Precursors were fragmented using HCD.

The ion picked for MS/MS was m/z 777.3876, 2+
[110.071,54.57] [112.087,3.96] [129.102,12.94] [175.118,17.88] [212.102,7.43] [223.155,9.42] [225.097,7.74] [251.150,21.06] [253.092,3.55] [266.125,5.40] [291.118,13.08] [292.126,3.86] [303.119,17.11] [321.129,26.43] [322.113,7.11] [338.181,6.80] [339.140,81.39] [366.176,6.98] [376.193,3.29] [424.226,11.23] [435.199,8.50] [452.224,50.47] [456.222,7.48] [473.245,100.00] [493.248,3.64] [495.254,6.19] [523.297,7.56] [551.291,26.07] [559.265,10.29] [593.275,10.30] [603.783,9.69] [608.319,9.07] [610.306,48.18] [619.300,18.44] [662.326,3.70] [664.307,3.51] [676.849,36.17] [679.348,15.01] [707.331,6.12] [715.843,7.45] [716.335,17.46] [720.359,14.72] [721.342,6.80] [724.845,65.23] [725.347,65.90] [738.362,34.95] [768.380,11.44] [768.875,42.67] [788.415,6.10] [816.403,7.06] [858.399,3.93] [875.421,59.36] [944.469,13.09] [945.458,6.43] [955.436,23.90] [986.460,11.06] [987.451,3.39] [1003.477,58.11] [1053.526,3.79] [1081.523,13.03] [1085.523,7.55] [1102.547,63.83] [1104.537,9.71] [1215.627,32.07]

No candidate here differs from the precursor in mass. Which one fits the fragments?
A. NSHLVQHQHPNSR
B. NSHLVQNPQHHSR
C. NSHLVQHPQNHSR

Candidate A. The counts of b and y ions that match are 19 for A, 12 for B and 14 for C.

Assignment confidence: 0.99
Peak assignments: 110.071 imm. H; 112.087 imm. R-NH3; 175.118 y1; 212.102 internal PN; 223.155 internal HL-CO; 225.097 internal SH; 251.150 internal HL; 266.125 internal QH; 321.129 b3-H2O; 322.113 b3-NH3; 338.181 internal SHL; 339.140 b3; 376.193 y3; 424.226 a4; 435.199 b4-NH3; 452.224 b4; 456.222 y4-NH3; 473.245 y4; 493.248 internal VQHQ; 523.297 a5; 551.291 b5; 593.275 y5-NH3; 608.319 y10++; 610.306 y5; 662.326 b6-NH3; 676.849 y11++; 679.348 b6; 720.359 y12++; 721.342 y6-NH3; 738.362 y6; 768.380 prec-H2O++; 768.875 prec-NH3++; 788.415 a7; 816.403 b7; 858.399 y7-NH3; 875.421 y7; 944.469 b8; 986.460 y8-NH3; 1003.477 y8; 1053.526 a9; 1081.523 b9; 1085.523 y9-NH3; 1102.547 y9; 1215.627 y10